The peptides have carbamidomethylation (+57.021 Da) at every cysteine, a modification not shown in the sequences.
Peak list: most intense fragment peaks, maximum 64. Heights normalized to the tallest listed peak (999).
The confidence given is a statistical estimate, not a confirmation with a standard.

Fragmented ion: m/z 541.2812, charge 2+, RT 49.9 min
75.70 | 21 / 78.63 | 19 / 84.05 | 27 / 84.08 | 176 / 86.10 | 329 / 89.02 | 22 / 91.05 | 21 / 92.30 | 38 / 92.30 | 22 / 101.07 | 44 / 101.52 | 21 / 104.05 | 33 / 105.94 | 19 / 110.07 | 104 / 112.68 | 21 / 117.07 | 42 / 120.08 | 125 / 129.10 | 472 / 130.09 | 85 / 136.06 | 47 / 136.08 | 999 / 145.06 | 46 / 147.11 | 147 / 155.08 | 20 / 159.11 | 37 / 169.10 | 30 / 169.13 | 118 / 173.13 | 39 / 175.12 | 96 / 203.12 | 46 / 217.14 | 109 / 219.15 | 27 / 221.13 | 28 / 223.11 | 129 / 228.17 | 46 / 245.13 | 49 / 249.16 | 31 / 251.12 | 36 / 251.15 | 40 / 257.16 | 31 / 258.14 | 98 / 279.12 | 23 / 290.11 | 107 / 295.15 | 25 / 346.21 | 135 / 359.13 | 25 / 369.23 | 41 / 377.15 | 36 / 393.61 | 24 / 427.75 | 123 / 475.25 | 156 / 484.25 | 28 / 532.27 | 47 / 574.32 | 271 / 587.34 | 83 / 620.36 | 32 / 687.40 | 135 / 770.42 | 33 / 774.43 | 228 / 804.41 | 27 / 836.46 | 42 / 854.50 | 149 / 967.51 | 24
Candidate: GSYSLVEAQK
Confidence: 99%
Alternative assignments: none in contention
PTMs: none | Formula: C47H76N12O17 | Monoisotopic mass: 1080.5451 Da | Mass error: +2.5 ppm | Protein match: Vascular cell adhesion protein 1 (Vcam1, P29533) | Protein positions: 727-736 | Observed mass: 1080.548 Da
Fragment annotation:
  136.08 imm(Y)
  129.10 y1-H2O
  86.10 imm(L/I)
  574.32 y5
  774.43 y7
  84.08 imm(K-NH3)
  475.25 y4
  147.11 y1
  687.40 y6
  346.21 y3
  290.11 b3-H2O
  258.14 y2-NH3
  130.09 y1-NH3
  145.06 b2
  101.07 imm(Q)
  117.07 a2
  377.15 b4-H2O
  257.16 y2-H2O
  84.05 imm(E-H2O)

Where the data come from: Source species: Mus musculus. The sample: strain: MC38; tumor type: colorectal cancer; extract: membrane-enriched fraction. The proteins were cleaved with trypsin. Recorded with HCD fragmentation (instrument: Q Exactive).